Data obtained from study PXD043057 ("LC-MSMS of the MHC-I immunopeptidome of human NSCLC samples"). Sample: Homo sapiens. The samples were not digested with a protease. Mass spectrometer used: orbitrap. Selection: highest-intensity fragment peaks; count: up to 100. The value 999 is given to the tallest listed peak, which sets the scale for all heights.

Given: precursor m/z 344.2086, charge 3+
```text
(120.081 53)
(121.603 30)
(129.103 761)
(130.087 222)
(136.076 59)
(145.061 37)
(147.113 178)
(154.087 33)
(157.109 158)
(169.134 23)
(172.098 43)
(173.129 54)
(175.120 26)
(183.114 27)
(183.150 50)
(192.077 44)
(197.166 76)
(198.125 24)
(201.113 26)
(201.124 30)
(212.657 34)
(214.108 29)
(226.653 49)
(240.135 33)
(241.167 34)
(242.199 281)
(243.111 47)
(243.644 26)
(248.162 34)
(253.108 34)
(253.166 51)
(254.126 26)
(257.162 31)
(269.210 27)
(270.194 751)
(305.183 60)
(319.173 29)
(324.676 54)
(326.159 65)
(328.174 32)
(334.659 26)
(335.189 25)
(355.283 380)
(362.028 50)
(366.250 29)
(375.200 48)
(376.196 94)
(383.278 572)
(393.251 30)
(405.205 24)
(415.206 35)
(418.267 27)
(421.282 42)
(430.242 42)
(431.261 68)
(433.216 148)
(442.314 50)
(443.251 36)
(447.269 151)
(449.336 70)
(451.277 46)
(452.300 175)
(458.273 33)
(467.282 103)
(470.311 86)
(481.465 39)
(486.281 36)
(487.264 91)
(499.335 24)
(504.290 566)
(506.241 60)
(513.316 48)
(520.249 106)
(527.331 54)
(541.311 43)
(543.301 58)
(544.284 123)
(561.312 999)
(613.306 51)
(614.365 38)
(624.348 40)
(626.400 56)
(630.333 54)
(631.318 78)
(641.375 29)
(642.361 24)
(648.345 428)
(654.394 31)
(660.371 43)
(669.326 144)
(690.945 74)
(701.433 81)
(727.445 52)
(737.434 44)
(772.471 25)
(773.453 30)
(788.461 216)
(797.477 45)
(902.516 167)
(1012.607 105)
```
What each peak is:
129.103	y1-H2O
130.087	y1-NH3
145.061	internal SG
147.113	y1
173.129	internal LS-CO
183.114	internal LS-H2O
201.124	internal LS
226.653	b4-H2O++
242.199	a2
243.644	y5-H2O++
253.166	b2-NH3
270.194	b2
324.676	y7++
328.174	internal GGGR
355.283	a3
366.250	b3-NH3
383.278	b3
430.242	y4-NH3
442.314	a4
447.269	y4
452.300	b4-H2O
470.311	b4
486.281	y5-H2O
487.264	y5-NH3
499.335	a5
504.290	y5
527.331	b5
543.301	y6-H2O
544.284	y6-NH3
561.312	y6
624.348	b7-NH3
630.333	y7-H2O
631.318	y7-NH3
641.375	b7
648.345	y7
797.477	b8
Top candidate: RLLSGGGRSK
Estimated confidence: 0.99
Elemental formula: C42H79N17O13
Calculated monoisotopic mass: 1029.6043 Da
Mass error: -0.3 ppm
Explained intensity: 65%
Bonds covered: 8 of 9
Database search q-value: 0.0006
Source protein: Protein FAM3B (FAM3B, P58499)
Residues: 77-86
Taxon: Homo sapiens